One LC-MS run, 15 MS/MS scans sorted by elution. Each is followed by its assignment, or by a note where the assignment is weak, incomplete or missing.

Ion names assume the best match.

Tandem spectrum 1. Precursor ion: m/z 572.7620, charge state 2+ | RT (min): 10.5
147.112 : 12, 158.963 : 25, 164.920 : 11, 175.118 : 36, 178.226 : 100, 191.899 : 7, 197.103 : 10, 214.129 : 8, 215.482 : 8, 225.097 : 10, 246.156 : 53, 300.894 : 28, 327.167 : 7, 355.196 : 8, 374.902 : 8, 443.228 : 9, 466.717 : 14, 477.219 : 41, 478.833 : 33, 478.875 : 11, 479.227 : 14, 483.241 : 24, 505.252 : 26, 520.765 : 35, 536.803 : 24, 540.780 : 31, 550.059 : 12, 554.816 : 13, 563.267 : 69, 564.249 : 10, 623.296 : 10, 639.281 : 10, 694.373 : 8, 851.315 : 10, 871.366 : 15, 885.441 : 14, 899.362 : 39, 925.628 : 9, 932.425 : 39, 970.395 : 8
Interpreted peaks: y1 (175.12) | a2 (197.10) | b2 (225.10) | y2 (246.16) | precursor-NH3^2 (564.25) | b5 (639.28) | a7 (871.37) | b7 (899.36) | b8 (970.40)
Shortlist: {"SHREEMEAR": 0.95}
Formula: C44H73N17O17S; Protein match: Core-binding factor subunit beta (Cbfb, Q08024); Stretches of unproven order: S1-H2, R3-E5, M6-E7

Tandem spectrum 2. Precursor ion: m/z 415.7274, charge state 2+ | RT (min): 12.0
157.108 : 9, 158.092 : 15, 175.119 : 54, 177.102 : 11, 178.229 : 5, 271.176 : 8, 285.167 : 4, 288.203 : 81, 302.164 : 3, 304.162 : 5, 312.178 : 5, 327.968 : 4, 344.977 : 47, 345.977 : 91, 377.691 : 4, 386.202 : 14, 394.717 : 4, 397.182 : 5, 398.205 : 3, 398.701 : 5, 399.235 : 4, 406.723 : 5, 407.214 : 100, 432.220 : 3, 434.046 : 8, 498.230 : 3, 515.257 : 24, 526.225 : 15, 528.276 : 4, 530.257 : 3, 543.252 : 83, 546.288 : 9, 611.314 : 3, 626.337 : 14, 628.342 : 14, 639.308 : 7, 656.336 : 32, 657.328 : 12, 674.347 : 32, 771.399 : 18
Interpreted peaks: y1-H2O (157.11) | y1-NH3 (158.09) | y1 (175.12) | y2 (304.16) | b3 (399.24) | precursor-H2O^2 (406.72) | precursor-NH3^2 (407.21) | y4 (432.22) | y5-H2O (543.25) | a6 (628.34) | b6-NH3 (639.31) | b6 (656.34) | y6 (674.35)
Shortlist: {"RLEAGER": 0.75}

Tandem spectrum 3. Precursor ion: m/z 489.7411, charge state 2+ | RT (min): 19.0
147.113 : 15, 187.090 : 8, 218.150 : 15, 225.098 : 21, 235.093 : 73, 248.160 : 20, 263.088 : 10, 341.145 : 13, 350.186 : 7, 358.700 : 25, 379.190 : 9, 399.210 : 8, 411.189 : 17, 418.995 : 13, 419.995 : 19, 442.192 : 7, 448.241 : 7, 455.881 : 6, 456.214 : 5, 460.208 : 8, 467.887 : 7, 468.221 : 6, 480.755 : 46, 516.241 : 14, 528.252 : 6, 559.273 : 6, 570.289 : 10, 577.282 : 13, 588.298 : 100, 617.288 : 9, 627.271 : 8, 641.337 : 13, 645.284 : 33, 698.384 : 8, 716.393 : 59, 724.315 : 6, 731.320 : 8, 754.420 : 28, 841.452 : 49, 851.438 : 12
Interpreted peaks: y1 (147.11) | a2 (235.09) | y2 (248.16) | b2 (263.09) | internal PNE (341.15) | y6-NH3^2 (350.19) | y6^2 (358.70) | internal PNET (442.19) | y5-H2O (570.29) | y5 (588.30) | y6-H2O (698.38) | y6 (716.39) | b6 (731.32)
Shortlist: {"C(mmts)IKPNETK": 0.98}
Formula: C40H71N11O13S2; Stretches of unproven order: C1-I2, P4-E6
Probably mixed in: HSLLEHSR [z=2] - b2 (225.10) | y3 (399.21) | y4 (528.25) | y5 (641.34) | y6 (754.42) | y7 (841.45)

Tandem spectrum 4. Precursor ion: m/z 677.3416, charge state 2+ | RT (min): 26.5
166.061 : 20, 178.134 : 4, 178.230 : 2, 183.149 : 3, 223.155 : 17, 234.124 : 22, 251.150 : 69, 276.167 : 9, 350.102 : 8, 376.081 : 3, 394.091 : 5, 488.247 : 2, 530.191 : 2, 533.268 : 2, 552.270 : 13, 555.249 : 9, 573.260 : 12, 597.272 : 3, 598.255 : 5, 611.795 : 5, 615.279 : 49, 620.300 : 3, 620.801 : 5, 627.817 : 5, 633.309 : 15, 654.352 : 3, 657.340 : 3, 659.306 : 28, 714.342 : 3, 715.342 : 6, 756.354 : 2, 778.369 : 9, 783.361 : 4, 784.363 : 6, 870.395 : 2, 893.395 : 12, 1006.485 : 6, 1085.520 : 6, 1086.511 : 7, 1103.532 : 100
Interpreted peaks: a2 (223.16) | b2 (251.15) | y5 (533.27) | y11^2 (552.27) | y12-H2O^2 (611.80) | y6 (620.30) | y12^2 (620.80) | y8 (778.37) | y9 (893.40) | y11-H2O (1085.52) | y11-NH3 (1086.51) | y11 (1103.53)
Shortlist: {"LHPIDGTSGQNSK": 0.99}
Formula: C56H92N18O21; Protein match: Inactive tyrosine-protein kinase PRAG1 (Prag1, Q571I4); Stretches of unproven order: P3-I4, G6-T7, G9-K13

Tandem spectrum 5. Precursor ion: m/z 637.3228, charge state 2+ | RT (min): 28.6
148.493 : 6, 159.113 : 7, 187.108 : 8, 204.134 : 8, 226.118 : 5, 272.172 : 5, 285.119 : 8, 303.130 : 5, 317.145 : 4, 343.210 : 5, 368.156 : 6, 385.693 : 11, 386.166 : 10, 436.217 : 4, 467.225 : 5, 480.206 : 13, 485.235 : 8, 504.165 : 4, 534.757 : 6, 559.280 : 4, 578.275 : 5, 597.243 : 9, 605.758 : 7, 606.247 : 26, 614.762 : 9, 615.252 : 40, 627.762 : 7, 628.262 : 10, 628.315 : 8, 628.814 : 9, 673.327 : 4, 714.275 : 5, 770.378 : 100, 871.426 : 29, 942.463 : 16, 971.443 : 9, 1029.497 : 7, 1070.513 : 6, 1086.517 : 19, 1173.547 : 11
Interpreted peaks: y2-NH3 (187.11) | y2 (204.13) | precursor-H2O^2 (628.32) | precursor-NH3^2 (628.81) | b8 (971.44) | b9 (1070.51)
Shortlist: {"QLREEGEEVGK": 0.60}
Probably mixed in: VSGSATPNSEAPR [z=2] - y2 (272.17) | y3 (343.21) | y5 (559.28) | y6 (673.33) | y7 (770.38) | y8 (871.43) | y9 (942.46) | y10 (1029.50) | y11 (1086.52) | y12 (1173.55)

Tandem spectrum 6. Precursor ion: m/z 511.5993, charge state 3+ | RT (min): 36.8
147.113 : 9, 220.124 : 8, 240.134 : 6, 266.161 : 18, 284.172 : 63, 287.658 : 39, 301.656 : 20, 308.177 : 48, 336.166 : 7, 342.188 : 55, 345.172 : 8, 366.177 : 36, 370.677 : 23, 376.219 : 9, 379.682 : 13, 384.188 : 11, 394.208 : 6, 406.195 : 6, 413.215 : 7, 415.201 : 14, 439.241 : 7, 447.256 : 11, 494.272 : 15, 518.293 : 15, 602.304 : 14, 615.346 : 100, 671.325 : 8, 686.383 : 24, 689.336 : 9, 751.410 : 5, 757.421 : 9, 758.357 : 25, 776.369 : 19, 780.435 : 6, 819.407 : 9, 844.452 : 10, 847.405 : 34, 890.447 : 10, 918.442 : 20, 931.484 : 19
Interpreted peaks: y1 (147.11) | b4^2 (220.12) | internal AAP (240.13) | b5^2 (301.66) | y7^2 (308.18) | b6-H2O^2 (336.17) | b3 (342.19) | b6^2 (345.17) | y4 (376.22) | b7-H2O^2 (379.68) | b8-H2O^2 (415.20) | b4 (439.24) | y5 (447.26) | y6 (518.29) | b5 (602.30) | y7 (615.35) | b6-H2O (671.33) | y8 (686.38) | b6 (689.34) | y9 (757.42) | b7-H2O (758.36) | b7 (776.37) | a8 (819.41) | y10 (844.45) | b8 (847.41) | a9 (890.45) | b9 (918.44) | y11 (931.48)
Shortlist: {"RANPYSSAAPAATAGK": 0.99}
Formula: C65H105N21O22; Protein match: MORC family CW-type zinc finger protein 4 (Morc4, Q8BMD7); Stretches of unproven order: R1-N3, T13-G15

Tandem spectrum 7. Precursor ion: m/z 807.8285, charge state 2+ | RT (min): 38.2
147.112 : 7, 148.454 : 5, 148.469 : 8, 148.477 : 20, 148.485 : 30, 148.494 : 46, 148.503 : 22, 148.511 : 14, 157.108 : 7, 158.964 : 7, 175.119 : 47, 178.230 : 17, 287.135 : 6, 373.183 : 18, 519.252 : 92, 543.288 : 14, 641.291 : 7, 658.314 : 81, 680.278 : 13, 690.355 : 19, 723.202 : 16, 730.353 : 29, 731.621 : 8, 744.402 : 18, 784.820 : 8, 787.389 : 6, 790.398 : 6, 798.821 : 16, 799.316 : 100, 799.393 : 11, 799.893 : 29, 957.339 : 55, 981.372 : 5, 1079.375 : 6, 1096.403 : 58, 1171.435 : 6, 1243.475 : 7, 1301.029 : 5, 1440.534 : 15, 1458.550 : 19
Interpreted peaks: y1-H2O (157.11) | y1 (175.12) | y2-NH3 (287.14) | b3 (373.18) | y4 (519.25) | b5 (543.29) | b6-NH3 (641.29) | b6 (658.31) | precursor-H2O^2 (798.82) | precursor-NH3^2 (799.32) | y8 (957.34) | b9 (981.37) | b10-NH3 (1079.38) | b10 (1096.40) | y10 (1171.44) | b13 (1440.53) | y13 (1458.55)
Shortlist: {"RSEAVDSC(mmts)SDSQER": 0.99}
Formula: C59H99N21O28S2; Protein match: Telomere-associated protein RIF1 (Rif1, Q6PR54); Stretches of unproven order: S2-E3, S7-S9, S11-E13

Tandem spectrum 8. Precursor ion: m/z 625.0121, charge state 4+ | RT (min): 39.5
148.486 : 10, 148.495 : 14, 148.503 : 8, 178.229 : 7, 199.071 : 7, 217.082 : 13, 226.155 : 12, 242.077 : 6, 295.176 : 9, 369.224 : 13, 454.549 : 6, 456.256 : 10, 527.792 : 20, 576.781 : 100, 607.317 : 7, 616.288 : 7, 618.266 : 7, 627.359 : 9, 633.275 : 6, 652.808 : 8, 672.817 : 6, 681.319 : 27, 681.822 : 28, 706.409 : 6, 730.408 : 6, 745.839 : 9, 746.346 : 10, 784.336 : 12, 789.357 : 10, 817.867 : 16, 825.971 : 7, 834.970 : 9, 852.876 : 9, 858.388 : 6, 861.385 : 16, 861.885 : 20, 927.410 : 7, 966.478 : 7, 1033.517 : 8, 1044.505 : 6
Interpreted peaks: b3-H2O (242.08) | y13^3 (454.55) | y12^2 (652.81) | y13^2 (681.32) | y13^2+i (681.82) | y14^2 (745.84) | y14^2+i (746.35) | y15^2 (789.36) | y16^2 (817.87) | y17-NH3^2 (852.88) | y17^2 (861.39) | y17^2+i (861.89) | y8 (966.48)
Shortlist: {"DGSEDSGQSGSEGGSGHTGAHYVYR": 0.90}
Formula: C100H145N33O43; Protein match: Hypermethylated in cancer 2 protein (Hic2, Q9JLZ6); Stretches of unproven order: D1-Q8, G14-H17, T18-R25

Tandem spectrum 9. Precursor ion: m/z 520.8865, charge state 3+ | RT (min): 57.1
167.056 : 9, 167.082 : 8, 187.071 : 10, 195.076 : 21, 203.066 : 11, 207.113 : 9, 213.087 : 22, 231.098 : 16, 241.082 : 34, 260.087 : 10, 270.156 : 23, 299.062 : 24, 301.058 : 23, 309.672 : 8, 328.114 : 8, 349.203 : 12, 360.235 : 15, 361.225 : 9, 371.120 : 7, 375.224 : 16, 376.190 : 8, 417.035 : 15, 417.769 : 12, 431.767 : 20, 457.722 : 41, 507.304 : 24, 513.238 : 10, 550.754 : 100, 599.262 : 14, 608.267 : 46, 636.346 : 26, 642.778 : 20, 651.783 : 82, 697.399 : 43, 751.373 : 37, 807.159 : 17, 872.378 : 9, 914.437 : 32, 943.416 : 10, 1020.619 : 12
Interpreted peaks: internal GE (187.07) | internal SD (203.07) | a2 (231.10) | b2-H2O (241.08) | internal SDG (260.09) | y5-H2O^2 (309.67) | b3-H2O (328.11) | y3 (360.24) | y6^2 (376.19) | y7^2 (457.72) | y4 (507.30) | y8-H2O^2 (513.24) | y9^2 (550.75) | y10-H2O^2 (599.26) | y10^2 (608.27) | y5 (636.35) | y11-H2O^2 (642.78) | y11^2 (651.78) | y6 (751.37) | y7 (914.44)
Shortlist: {"EESDGEYDEFGRK": 0.99}
Formula: C65H93N17O28; Protein match: Zinc finger Ran-binding domain-containing protein 2 (Zranb2, Q9R020); Stretches of unproven order: G5-E6, G11-K13

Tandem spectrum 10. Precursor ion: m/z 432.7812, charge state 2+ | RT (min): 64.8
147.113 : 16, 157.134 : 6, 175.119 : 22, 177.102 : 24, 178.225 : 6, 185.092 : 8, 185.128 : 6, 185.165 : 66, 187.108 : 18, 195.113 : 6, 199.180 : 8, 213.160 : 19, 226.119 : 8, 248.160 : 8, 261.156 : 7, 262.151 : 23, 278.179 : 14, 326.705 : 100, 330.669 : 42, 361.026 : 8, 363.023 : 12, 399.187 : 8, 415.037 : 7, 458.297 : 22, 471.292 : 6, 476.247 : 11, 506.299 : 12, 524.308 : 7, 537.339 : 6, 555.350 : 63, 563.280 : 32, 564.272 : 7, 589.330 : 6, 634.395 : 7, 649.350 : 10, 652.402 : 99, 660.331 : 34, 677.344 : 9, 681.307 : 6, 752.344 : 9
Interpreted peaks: y1 (147.11) | a2 (185.17) | internal PP (195.11) | b2 (213.16) | y5^2 (278.18) | y6^2 (326.71) | y4 (458.30) | internal PPPTL (506.30) | y5-H2O (537.34) | y5 (555.35) | y6-H2O (634.40) | y6 (652.40)
Shortlist: {"IVPPPTLK": 0.98}
Formula: C42H73N9O10; Protein match: TOX high mobility group box family member 4 (Tox4, Q8BU11); Stretches of unproven order: I1-V2, P5-L7

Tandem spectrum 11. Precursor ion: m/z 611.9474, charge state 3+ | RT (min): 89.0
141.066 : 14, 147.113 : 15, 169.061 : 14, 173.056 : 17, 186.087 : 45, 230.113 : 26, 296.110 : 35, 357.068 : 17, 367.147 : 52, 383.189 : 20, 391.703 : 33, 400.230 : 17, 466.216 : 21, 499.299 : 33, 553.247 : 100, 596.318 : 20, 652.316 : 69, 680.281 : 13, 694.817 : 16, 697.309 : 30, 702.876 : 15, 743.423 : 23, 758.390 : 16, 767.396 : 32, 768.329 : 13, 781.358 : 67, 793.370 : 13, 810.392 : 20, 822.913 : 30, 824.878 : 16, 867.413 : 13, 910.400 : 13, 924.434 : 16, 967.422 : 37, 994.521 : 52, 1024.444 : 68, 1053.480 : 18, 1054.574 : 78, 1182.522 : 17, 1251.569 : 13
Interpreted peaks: y1 (147.11) | b2-NH3 (169.06) | b2 (186.09) | y2 (296.11) | y3 (367.15) | y4 (466.22) | y5 (553.25) | y6 (652.32) | b6-NH3 (680.28) | y13^2 (694.82) | b6 (697.31) | y14^2 (768.33) | y7 (781.36) | b7-NH3 (793.37) | b7 (810.39) | y15^2 (824.88) | b8 (867.41) | y8 (910.40) | b9 (924.43) | y9 (967.42) | y10 (1024.44) | b10 (1053.48) | b11 (1182.52) | y12 (1251.57)
Shortlist: {"ANLM(ox)HNLGGEEVSVAC(mmts)K": 0.99}
Formula: C74H124N22O26S3; Protein match: Alpha-2-HS-glycoprotein (Ahsg, P29699); Stretches of unproven order: A1-N2
Probably mixed in: GDQENVHPDVMLVQPR [z=3] - b2 (173.06) | y3 (400.23) | y4 (499.30) | y6 (743.42) | y9 (1054.57)

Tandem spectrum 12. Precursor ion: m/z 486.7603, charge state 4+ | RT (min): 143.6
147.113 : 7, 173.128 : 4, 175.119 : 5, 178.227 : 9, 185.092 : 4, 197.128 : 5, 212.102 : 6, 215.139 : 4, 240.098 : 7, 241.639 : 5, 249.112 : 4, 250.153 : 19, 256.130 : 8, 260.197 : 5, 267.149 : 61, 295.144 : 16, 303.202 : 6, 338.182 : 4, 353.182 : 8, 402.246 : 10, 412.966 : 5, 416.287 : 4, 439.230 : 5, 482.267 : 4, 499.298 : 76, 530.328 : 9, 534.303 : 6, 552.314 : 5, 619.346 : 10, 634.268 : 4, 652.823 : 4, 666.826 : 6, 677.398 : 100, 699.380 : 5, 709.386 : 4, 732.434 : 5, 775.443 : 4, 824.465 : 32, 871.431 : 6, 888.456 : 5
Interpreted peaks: a2 (173.13) | y1 (175.12) | y4-NH3^2 (241.64) | y4^2 (250.15) | b3 (338.18) | y3 (402.25) | b4 (439.23) | y4 (499.30) | b5-H2O (534.30) | b5 (552.31) | b12^2 (666.83) | b6 (699.38) | b8 (871.43)
Shortlist: {"SLHTLFGDKLC(mmts)AIPNLR": 0.99}
Formula: C86H142N24O23S2; Protein match: Albumin (Alb, P07724); Stretches of unproven order: S1-H3, G7-D8, K9-A12, N15-L16

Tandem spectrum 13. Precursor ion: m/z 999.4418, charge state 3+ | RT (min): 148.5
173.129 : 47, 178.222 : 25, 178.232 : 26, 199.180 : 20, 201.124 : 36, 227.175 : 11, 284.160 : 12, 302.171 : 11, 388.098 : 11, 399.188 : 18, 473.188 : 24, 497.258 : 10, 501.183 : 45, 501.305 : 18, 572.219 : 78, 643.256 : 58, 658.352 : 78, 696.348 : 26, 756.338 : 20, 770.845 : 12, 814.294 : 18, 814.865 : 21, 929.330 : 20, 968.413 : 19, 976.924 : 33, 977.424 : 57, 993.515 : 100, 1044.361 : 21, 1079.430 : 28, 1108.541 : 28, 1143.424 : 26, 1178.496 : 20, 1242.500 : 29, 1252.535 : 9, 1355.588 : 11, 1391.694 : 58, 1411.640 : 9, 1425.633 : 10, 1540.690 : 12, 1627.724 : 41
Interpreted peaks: a2 (173.13) | b2 (201.12) | b3-H2O (284.16) | b3 (302.17) | internal PSVD (399.19) | y9^2 (497.26) | y6 (658.35) | y13^2 (696.35) | y14^2 (770.85) | y9 (993.52) | y10 (1108.54) | y13 (1391.69) | y14 (1540.69) | y15 (1627.72)
Shortlist: {"SLTSTSDSQC(mmts)VTLSC(mmts)PSVDPTHPLGESR": 0.90}
Formula: C120H198N34O47S4; Protein match: Zinc finger and BTB domain containing 39 (Zbtb39, Q6PDK0); Stretches of unproven order: S1-L2, S4-L13, P16-V18, P20-H22, P23-R28

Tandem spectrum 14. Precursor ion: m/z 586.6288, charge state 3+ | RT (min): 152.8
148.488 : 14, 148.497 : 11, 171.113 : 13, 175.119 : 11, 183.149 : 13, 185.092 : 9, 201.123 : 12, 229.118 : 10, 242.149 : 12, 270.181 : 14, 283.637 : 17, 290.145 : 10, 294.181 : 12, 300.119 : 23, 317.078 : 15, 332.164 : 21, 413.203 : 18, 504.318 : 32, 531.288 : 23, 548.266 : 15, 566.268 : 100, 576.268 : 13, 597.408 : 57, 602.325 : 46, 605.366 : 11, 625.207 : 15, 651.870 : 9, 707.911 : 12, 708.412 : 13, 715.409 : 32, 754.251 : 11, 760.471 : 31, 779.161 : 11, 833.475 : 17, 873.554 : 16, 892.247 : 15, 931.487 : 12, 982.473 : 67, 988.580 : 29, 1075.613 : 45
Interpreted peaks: b5^2 (283.64) | y2 (294.18) | b6^2 (332.16) | y4 (504.32) | b5 (566.27) | y5 (605.37) | y7 (833.48) | y8 (982.47)
Shortlist: {"HVNTNPLC(mmts)DLTPIFK": 0.99}
Formula: C78H124N20O22S2; Protein match: Nuclear pore complex protein Nup50 (Nup50, Q9JIH2); Stretches of unproven order: H1-N5, D9-L10, P12-I13, F14-K15

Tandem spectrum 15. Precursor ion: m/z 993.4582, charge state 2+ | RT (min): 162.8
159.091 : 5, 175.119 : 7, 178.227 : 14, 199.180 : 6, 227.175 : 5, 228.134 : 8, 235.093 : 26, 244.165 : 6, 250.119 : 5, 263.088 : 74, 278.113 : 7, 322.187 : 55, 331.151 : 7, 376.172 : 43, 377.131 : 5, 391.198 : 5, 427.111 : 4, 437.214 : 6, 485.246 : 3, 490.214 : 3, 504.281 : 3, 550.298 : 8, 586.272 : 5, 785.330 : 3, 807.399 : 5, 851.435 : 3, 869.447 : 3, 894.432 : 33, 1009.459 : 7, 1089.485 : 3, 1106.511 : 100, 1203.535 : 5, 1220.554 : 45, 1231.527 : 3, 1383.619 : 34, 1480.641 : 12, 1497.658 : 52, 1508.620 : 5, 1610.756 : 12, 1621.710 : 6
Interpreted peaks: y1 (175.12) | internal LL-CO (199.18) | internal LL (227.18) | internal IN (228.13) | a2 (235.09) | internal NY-CO (250.12) | b2 (263.09) | internal NY (278.11) | y2 (322.19) | b3 (376.17) | internal INY (391.20) | y3 (437.21) | internal LINY (504.28) | y4 (550.30) | b5-NH3 (586.27) | y6 (807.40) | y7 (894.43) | y8 (1009.46) | y9-NH3 (1089.49) | y9 (1106.51) | y10-NH3 (1203.54) | y10 (1220.55) | y11 (1383.62) | y12-NH3 (1480.64) | y12 (1497.66) | y13 (1610.76)
Shortlist: {"C(mmts)LLINYNPDSQELDFR": 0.99}
Formula: C86H132N22O28S2; Protein match: Suppressor of SWI4 1 homolog (Ppan, Q91YU8); Stretches of unproven order: C1-L2, Q11-E12

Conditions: The sample derives from Mus musculus. Anti-FLAG M2 co-immunoprecipitation from nuclear extracts of Tbl1x-3xFlag trophoblast stem cells; on-bead trypsin/LysC digestion; nano RSLC coupled to Orbitrap Fusion Lumos or Q Exactive HF. Sample conditions: strain: TSGFP trophoblast stem cell line; material: trophoblast stem cells; genotype: Tbl1x-3xFlag overexpression; treatment: PD0325901; dose: 3 µM; extract: anti-FLAG co-immunoprecipitation of nuclear extract, on-bead digest; method: Orbitrap Fusion Lumos. The digest was prepared with trypsin. Precursors were fragmented using HCD.